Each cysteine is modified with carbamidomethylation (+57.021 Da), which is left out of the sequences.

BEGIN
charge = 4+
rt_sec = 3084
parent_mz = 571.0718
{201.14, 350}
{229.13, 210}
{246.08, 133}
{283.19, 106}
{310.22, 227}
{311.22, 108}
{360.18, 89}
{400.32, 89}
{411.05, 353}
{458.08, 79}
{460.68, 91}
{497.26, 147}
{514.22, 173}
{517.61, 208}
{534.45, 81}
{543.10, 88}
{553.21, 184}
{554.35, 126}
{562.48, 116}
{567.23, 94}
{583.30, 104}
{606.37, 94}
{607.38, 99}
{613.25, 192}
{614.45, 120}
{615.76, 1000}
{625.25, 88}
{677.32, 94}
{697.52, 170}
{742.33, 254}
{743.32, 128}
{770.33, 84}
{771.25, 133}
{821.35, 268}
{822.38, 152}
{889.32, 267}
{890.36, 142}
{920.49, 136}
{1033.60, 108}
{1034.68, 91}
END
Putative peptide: KGTLNVEFYPVLVGSAFK(+70.04)NK
Estimated probability: 55%
Also possible: nothing close
Observed mass: 2280.258 Da
Identified fragments:
606.37  y4
677.32  y5 +A
821.35  y7 +GS
920.49  y8 +V
460.68  y8^2
1033.60  y9 +L
770.33  y13^2
400.32  b4
514.22  b5 +N
613.25  b6 +V
742.33  b7 +E
889.32  b8 +F
625.25  b11^2 +YPV
497.26  b5-NH3
411.05  y7^2 or y11^3
615.76  y11^2 or b11-H2O^2
743.32  b7 M+1
822.38  y7 M+1
890.36  b8 M+1
1034.68  y9 M+1

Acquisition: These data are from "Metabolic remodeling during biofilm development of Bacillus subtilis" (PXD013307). Species of origin: Bacillus subtilis subsp. subtilis NCIB 3610 = ATCC 6051 = DSM 10. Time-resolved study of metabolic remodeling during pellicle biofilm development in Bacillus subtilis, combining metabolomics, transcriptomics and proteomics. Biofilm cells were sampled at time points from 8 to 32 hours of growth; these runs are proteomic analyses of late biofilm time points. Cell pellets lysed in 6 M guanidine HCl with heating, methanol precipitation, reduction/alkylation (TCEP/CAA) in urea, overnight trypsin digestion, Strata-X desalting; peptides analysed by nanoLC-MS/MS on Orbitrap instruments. Enzyme: trypsin. Precursor fragmentation: HCD. Fragment tolerance: 0.5 m/z.